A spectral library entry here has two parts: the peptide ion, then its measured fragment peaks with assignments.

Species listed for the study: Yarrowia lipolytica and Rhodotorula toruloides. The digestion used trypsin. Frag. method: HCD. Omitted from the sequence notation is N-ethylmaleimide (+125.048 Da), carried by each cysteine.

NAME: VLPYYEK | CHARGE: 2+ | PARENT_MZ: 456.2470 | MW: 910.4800
"699.334","999" [y5] "185.164","673" [a2] "350.170","615" [y5^2+] "439.217","203" [y3] "213.159","176" [b2] "261.122","156" [internal PY]
"602.281","156" [y4] "244.164","154" "553.228","131" [internal PYYE] "424.186","99" [internal PYY] "233.127","97" [internal PY-CO] "147.112","56" [y1]
"129.101","44" [y1-H2O] "276.155","41" [y2] "571.239","37" "812.417","35" [y6] "681.325","32" [y5-H2O] "258.144","32" [y2-H2O]
"178.326","31" "293.113","31" [internal YE] "136.074","30" [imm(Y)] "525.234","28" "299.137","27" [internal YY-CO] "130.085","25" [y1-NH3]
"406.714","20" [y6^2+] "327.131","18" [internal YY] "439.156","15" "226.154","14" "110.070","13" "244.139","12"
"523.184","10"
//
ID confidence: 99%

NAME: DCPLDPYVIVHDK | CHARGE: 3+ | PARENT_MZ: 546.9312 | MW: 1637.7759
"648.353","999" [y11^2+] "316.096","748" [a2] "970.533","551" [y8] "326.171","527" [internal PLD] "1085.560","362" [y9] "611.351","290" [y5]
"159.076","266" "344.091","257" [b2] "183.149","255" [internal PL-CO] "485.771","252" [y8^2+] "710.419","213" [y6] "498.268","199" [y4]
"136.075","176" [imm(Y)] "327.064","174" "543.285","174" [y9^2+] "399.199","165" [y3] "432.571","149" [y11^3+] "211.144","144" [internal PL]
"599.828","79" [y10^2+] "873.481","72" [y7] "929.369","69" [b7] "1198.641","66" [y10] "586.287","66" [internal PLDPY] "201.069","65"
"685.355","65" [internal PLDPYV] "298.085","64" "302.080","63" "262.139","62" [y2] "669.254","58" [b5] "766.309","52" [b6]
"824.425","43" "309.054","40" "438.246","39" "178.326","37" "798.439","36" "171.149","36"
"306.179","35" [y5^2+] "360.192","34" [internal PYV] "651.247","33" [b5-H2O] "261.124","31" [internal PY] "110.071","31" [imm(H)] "249.159","31"
"233.128","31" [internal PY-CO] "147.112","31" [y1] "355.713","30" [y6^2+] "271.074","30" "473.274","30" [internal PYVI] "639.346","29" [y11-H2O^2+]
"185.164","29" [internal VI-CO] "256.075","29" "575.303","28" "508.588","28" [y12^3+] "712.868","28" "187.144","28"
"554.228","27" [b4] "253.093","27" [internal HD] "897.505","27" "400.208","26" "688.384","24" "1034.561","24"
"254.186","24" "376.150","23" [internal DPY] "141.065","23" "423.222","23" [internal PLDP] "204.133","20" "655.356","19"
"1067.541","19" "129.102","18" [y1-H2O] "237.134","18" [internal VH] "1028.437","17" [b8] "381.188","17" [y3-H2O] "842.432","17"
"213.159","17" [internal VI] "970.764","17" "299.068","16" "588.300","16" "279.649","16" "120.080","16"
"939.469","16" "199.144","16" "253.065","15" "814.347","15" "201.123","15" "475.219","14" [internal DPYV]
"558.297","14" "623.254","14" "399.719","14" "970.303","13" "816.442","13" "159.091","13"
"529.256","13" "183.112","13" "227.086","13" "120.616","13" "508.929","12" "271.104","12"
"352.162","12" [internal VHD] "593.341","12" [y5-H2O] "584.308","12" "441.140","12" [b3]
//
ID confidence: 99%

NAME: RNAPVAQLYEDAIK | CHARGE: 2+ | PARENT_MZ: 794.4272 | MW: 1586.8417
"1257.619","999" [b11] "1328.657","964" [b12] "1441.741","726" [b13] "850.487","591" [b8] "147.111","553" [y1] "737.404","510" [b7]
"785.913","437" [precursor-NH3^2+] "629.313","358" [b11^2+] "1142.594","348" [b10] "331.232","316" [y3] "260.195","276" [y2] "1013.550","270" [b9]
"425.747","260" [b8^2+] "538.308","246" [b5] "664.832","233" [b12^2+] "1413.746","223" [y13-H2O] "129.101","220" [y1-H2O] "130.085","214" [y1-NH3]
"446.260","207" [y4] "507.279","191" [b9^2+] "136.074","189" [imm(Y)] "609.345","183" [b6] "408.139","175" [internal YED] "738.368","139" [y6]
"785.420","136" [precursor-H2O^2+] "822.490","123" [a8] "369.206","115" [b7^2+] "851.469","114" "571.799","111" [b10^2+] "521.223","105" [internal LYED]
"342.187","99" [b3] "575.302","97" [y5] "592.251","88" "1050.546","87" [y9] "1114.596","78" [a10] "720.338","72"
"178.317","69" "1240.593","69" [b11-NH3] "1246.661","68" [y11] "574.242","66" "1431.748","62" [y13] "1300.665","61" [y12-NH3]
"479.174","61" [internal YEDA] "985.559","60" [a9] "293.113","58" [internal YE] "626.345","53" "510.312","53" [a5] "833.463","52" [b8-NH3]
"709.408","51" [a7] "705.331","50" "157.108","48" "271.152","48" [b2] "1329.026","46" "316.111","43" [internal EDA]
"979.507","38" [y8] "198.597","38" "441.194","38" "1459.757","38" "198.618","38" "916.437","35"
"139.732","33" "649.281","33" "498.765","33" [b9-NH3^2+] "242.185","32" [y2-H2O] "564.259","32" "721.378","30" [b13^2+]
"1311.636","28" [b12-NH3] "802.645","28" "297.169","28" "147.625","27" "313.688","27" "277.154","26" [internal LY]
"1424.728","26" "313.188","25" [internal AQL] "458.260","24" "245.075","24" [internal ED] "226.127","24" "516.258","24"
"160.190","23" "305.179","23" "465.714","22" "200.102","21" [internal AQ] "260.172","21" "124.750","14"
"128.537","14"
//
ID confidence: 99%

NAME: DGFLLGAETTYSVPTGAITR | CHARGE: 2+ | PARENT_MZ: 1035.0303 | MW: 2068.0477
"715.408","999" [y7] "1524.769","718" "320.123","576" [b3] "1267.670","420" [y12 isotope] "1396.709","415" "901.505","315" [y9]
"1065.571","313" "433.206","309" [b4] "1523.769","307" [y15] "1266.667","270" [y12] "1166.624","258" [y11 isotope] "120.080","250" [imm(F)]
"1064.575","212" [y10] "1165.617","210" [y11] "1395.708","208" [y13] "1467.755","205" [y14 isotope] "814.481","187" [y8] "178.325","163"
"1637.840","133" "546.288","130" [b5] "1466.749","127" [y14] "389.248","111" [y3] "572.314","108" "175.118","93" [y1]
"518.299","84" [a5] "1017.523","81" "1397.089","80" "674.352","79" [b7] "1026.505","78" [precursor-NH3^2+] "388.188","76"
"883.458","73" "904.435","70" [b9] "1636.870","70" [y16] "1238.605","69" "500.283","67" [y5-NH3] "803.395","67" [b8]
"318.182","66" [internal GFL] "646.360","64" "912.440","64" "1622.552","62" "405.213","61" [a4] "1045.597","60"
"585.312","58" [b6-H2O] "178.309","58" "353.218","58" "714.367","52" "136.075","47" [imm(Y)] "214.578","45"
"120.088","44" "164.356","43" "150.823","42" "125.202","42" "110.069","42"
//
ID confidence: 99%